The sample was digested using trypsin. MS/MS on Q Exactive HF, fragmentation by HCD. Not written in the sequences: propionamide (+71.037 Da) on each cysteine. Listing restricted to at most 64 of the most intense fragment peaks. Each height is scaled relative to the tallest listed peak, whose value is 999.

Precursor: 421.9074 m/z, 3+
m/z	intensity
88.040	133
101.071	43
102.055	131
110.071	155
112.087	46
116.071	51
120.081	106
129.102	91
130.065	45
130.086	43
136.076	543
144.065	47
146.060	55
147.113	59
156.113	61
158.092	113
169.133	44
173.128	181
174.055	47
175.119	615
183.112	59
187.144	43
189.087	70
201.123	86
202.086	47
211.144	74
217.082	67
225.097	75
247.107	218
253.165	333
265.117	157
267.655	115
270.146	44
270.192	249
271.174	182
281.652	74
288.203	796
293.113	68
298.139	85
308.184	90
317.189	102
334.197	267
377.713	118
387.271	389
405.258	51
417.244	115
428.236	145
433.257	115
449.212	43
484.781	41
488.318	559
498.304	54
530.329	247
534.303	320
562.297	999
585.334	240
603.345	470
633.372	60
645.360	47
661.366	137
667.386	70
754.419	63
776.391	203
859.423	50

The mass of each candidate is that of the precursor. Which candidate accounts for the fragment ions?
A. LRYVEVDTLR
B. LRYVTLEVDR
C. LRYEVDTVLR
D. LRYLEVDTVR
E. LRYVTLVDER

C: LRYEVDTVLR. Number of matched b and y ions: 6 for A, 5 for B, 11 for C, 3 for D and 5 for E.

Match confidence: 0.99
Explained peaks: 88.040 is imm D, 102.055 is imm E, 112.087 is imm R-NH3, 136.076 is imm Y, 158.092 is y1-NH3, 173.128 is internal TV-CO, 175.119 is y1, 183.112 is internal TV-H2O, 189.087 is internal DT-CO, 201.123 is internal TV, 217.082 is internal DT, 253.165 is b2-NH3, 270.192 is b2, 271.174 is y2-NH3, 281.652 is b4 2+, 288.203 is y2, 387.271 is y3, 405.258 is a3, 433.257 is b3, 449.212 is internal RYE, 488.318 is y4, 534.303 is a4, 562.297 is b4, 585.334 is y5-H2O, 603.345 is y5, 633.372 is a5, 661.366 is b5, 776.391 is b6, 859.423 is b7-H2O
Looks chimeric with: EYLTSHLEIR [z=3] - 293.113 is b2, 417.244 is y3, 530.329 is y4, 667.386 is y5, 754.419 is y6